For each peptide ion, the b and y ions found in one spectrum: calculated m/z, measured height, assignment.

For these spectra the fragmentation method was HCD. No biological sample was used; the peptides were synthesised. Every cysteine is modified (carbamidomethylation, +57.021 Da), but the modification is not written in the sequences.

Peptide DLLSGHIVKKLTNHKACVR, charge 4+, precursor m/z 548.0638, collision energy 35
175.1190 18 y1
229.1183 60 b2
274.1874 2 y2
317.1787 5 y5^2+
342.2024 5 b3
385.7081 15 y6^2+
434.2180 7 y3
442.7296 5 y7^2+
452.2627 1 y11^3+
493.2534 7 y8^2+
505.2551 34 y4
522.9802 2 y13^3+
549.7955 9 y9^2+
568.6665 24 y14^3+
587.6736 29 y15^3+
613.8430 16 y10^2+
616.6843 99 y16^3+
623.3148 2 b6
633.3501 20 y5
654.3790 100 y17^3+
677.8904 17 y11^2+
727.4246 25 y12^2+
770.4090 6 y6
783.9667 19 y13^2+
852.4962 1 y14^2+
881.0068 3 y15^2+
884.4519 4 y7
924.5229 2 y16^2+
985.4996 4 y8
1098.5836 2 y9

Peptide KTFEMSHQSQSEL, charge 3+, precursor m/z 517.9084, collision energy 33
132.1019 100 y1
230.1499 9 b2
261.1445 2 y2
377.2183 3 b3
431.1998 6 b7^2+
495.2291 23 b8^2+
506.2609 5 b4
538.7451 29 b9^2+
602.7744 23 b10^2+
646.2904 20 b11^2+
710.8117 8 b12^2+
724.3334 3 b6
861.3923 12 b7
989.4509 5 b8
1076.4829 4 b9

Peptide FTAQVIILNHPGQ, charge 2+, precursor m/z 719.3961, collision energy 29
147.0764 5 y1
249.1234 37 b2
301.1506 48 y3
320.1605 6 b3
438.2096 18 y4
448.2191 37 b4
547.2875 26 b5
552.2525 31 y5
660.3715 12 b6
665.3365 51 y6
773.4556 6 b7
778.4206 71 y7
891.5047 100 y8
990.5731 49 y9
1000.5826 2 b9
1118.6317 14 y10
1137.6415 2 b10
1189.6688 18 y11
1290.7164 3 y12
1291.7157 2 b12

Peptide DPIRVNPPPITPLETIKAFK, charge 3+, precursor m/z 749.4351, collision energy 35
147.1128 23 y1
183.1128 2 y3^2+
213.0870 5 b2
291.1739 1 b5^2+
294.1812 12 y2
326.1711 10 b3
348.1954 61 b6^2+
365.2183 9 y3
396.7218 67 b7^2+
445.2481 59 b8^2+
482.2722 5 b4
493.3133 12 y4
493.7745 30 b9^2+
523.8159 30 y9^2+
550.3166 3 b10^2+
574.3397 13 y10^2+
600.8404 7 b11^2+
606.3973 6 y5
695.3835 100 b6
707.4450 11 y6
727.9345 6 y13^2+
776.4609 3 y14^2+
792.4363 12 b7
836.4876 17 y7
889.4890 3 b8
949.5717 9 y8
986.5418 6 b9
1046.6245 30 y9
1099.6259 8 b10
1147.6721 10 y10
1200.6736 10 b11
1260.7562 2 y11
1357.8090 5 y12

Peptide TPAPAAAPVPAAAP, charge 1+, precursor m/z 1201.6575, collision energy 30
187.1077 13 y2
199.1077 5 b2
258.1448 8 y3
270.1448 19 b3
367.1976 11 b4
438.2347 29 b5
509.2718 100 b6
693.3930 34 y8
764.4301 13 y9
873.4828 14 b10
932.5200 34 y11
944.5200 29 b11
1015.5571 65 b12

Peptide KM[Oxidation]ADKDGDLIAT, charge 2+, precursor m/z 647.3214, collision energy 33
120.0655 32 y1
191.1026 46 y2
276.1376 15 b2
304.1867 5 y3
347.1747 11 b3
353.1654 2 b6^2+
381.6762 9 b7^2+
439.1896 65 b8^2+
462.2017 26 b4
474.2376 3 y9^2+
495.7317 100 b9^2+
552.2737 31 b10^2+
587.7922 15 b11^2+
590.2966 23 b5
705.3236 9 b6
762.3451 8 b7
832.4411 2 y8
877.3720 20 b8
947.4680 5 y9
990.4561 37 b9
1018.5051 8 y10
1103.5402 14 b10
1165.5405 3 y11
1174.5773 2 b11

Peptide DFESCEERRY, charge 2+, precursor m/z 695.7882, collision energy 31
182.0812 15 y1
263.1026 21 b2
338.1823 6 y2
392.1452 9 b3
456.7032 2 y6^2+
479.1772 2 b4
494.2834 14 y3
500.2193 32 y7^2+
564.7405 4 y8^2+
605.2513 11 b9^2+
623.3260 3 y4
638.2748 100 y9^2+
768.2505 1 b6
897.2931 1 b7
1053.3942 1 b8

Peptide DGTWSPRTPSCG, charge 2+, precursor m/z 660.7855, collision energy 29
173.0557 4 b2
236.0699 20 y2
274.1034 17 b3
323.1020 2 y3
387.6818 4 y7^2+
420.1548 12 y4
460.1827 4 b4
521.2025 2 y5
524.2375 10 y9^2+
547.2147 4 b5
677.3035 4 y6
774.3563 100 y7
800.3686 4 b7
861.3883 80 y8
901.4163 7 b8
1047.4677 23 y9
1085.5011 8 b10